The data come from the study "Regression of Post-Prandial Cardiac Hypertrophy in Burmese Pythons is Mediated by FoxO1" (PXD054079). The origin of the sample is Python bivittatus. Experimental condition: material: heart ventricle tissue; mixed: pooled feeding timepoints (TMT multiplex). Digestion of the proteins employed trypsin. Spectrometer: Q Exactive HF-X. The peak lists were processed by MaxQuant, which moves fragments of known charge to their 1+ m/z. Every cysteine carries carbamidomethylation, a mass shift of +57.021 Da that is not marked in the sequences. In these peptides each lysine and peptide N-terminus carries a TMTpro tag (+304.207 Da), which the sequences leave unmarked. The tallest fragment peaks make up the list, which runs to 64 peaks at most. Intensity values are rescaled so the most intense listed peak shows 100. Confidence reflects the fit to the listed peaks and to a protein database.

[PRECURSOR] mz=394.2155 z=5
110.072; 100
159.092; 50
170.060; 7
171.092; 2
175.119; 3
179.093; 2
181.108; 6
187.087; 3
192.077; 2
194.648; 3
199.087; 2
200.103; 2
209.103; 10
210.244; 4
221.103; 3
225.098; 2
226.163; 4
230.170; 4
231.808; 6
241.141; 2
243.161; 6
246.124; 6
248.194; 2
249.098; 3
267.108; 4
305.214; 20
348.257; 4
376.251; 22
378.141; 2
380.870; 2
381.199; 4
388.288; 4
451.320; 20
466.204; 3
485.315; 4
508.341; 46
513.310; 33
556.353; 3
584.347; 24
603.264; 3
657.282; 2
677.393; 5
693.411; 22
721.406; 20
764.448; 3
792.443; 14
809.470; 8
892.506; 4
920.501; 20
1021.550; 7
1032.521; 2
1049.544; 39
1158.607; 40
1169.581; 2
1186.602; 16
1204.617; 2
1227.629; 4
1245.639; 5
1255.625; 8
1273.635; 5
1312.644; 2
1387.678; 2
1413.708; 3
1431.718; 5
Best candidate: AHAHAQEHSWGK
Confidence: very high
Modified residues: only the fixed ones
Calculated monoisotopic mass: 1966.0419 Da
Precursor mass error: -0.4 ppm
Matched intensity: 85%
Bonds covered: 11 of 11
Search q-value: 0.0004
From protein: Acyl-coenzyme A amino acid N-acyltransferase 2 (LOC103064477, A0A9F5N2Y5)
Position in protein: 430-441
Protein's organism: Python bivittatus
Observed mass: 1966.041 Da
Peak labels:
| m/z | ion |
|---|---|
| 451.320 | y1+ +K |
| 226.163 | y1++ |
| 508.341 | y2+ +G |
| 376.251 | b1+ +A |
| 513.310 | b2+ +H |
| 584.347 | b3+ +A |
| 721.406 | b4+ +H |
| 241.141 | b4+++ |
| 792.443 | b5+ +A |
| 920.501 | b6+ +Q |
| 1049.544 | b7+ +E |
| 1186.602 | b8+ +H |
| 1273.635 | b9+ +S |
| 677.393 | y3-NH3+ |
| 1032.521 | b7-NH3+ |
| 1169.581 | b8-NH3+ |
| 1255.625 | b9-H2O+ |
| 348.257 | a1+ |
| 485.315 | a2+ |
| 556.353 | a3+ |
| 693.411 | a4+ |
| 764.448 | a5+ |
| 892.506 | a6+ |
| 1021.550 | a7+ |
| 1158.607 | a8+ |
| 1245.639 | a9+ |
| 181.108 | int. HA-CO |
| 200.103 | int. AQ |
| 209.103 | int. HA |
| 225.098 | int. HS |
| 249.098 | int. EH-H2O |
| 267.108 | int. EH |
| 466.204 | int. HAQE |
| 110.072 | imm H |
| 159.092 | imm W |
| 305.214 | whole tag |